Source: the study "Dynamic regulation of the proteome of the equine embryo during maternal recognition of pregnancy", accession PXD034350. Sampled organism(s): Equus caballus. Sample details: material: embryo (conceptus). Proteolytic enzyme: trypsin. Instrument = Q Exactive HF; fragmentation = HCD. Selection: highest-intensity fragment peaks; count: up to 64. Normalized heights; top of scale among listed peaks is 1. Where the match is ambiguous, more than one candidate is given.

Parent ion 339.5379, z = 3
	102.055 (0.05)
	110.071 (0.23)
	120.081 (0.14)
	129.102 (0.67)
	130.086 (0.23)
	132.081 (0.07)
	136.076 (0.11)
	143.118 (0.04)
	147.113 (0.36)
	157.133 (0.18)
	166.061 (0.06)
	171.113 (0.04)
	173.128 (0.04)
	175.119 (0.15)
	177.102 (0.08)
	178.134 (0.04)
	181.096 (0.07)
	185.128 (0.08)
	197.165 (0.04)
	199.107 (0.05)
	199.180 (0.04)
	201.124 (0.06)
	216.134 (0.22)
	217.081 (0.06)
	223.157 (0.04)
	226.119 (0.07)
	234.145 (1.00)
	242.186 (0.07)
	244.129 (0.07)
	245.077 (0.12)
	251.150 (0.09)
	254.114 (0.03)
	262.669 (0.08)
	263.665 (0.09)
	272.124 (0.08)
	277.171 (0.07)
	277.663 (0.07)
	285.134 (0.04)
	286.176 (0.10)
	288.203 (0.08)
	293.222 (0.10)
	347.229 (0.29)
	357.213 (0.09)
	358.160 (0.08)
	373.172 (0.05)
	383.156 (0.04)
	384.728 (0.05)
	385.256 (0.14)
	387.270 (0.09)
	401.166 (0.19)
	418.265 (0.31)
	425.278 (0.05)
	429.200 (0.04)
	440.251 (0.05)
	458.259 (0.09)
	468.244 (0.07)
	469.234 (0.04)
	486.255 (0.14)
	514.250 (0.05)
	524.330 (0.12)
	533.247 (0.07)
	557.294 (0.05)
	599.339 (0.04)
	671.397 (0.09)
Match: LKDELAISK
Est. probability: 99%
PTMs: none
Calculated mass: 1015.5914 Da
Error: +0.5 ppm
Backbone bonds with an ion: 7 of 8
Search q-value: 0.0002
From protein: B-cell receptor-associated protein (BCAP31, A0A3Q2HD05)
Residues: 211-219
Organism: Equus caballus
Residues whose order the peaks leave open: L1-K2
Matched peaks: immonium E (102.055) | y1-18 (129.102) | y1-17 (130.086) | y1 (147.113) | y4-17^2 (201.124) | y2-18 (216.134) | y2 (234.145) | b2 (242.186) | y3 (347.229) | b3 (357.213) | internal DEL (358.160) | internal KDE (373.172) | y4 (418.265) | internal DELA (429.200) | a4 (458.259) | b4-18 (468.244) | b4-17 (469.234) | b4 (486.255) | b5 (599.339)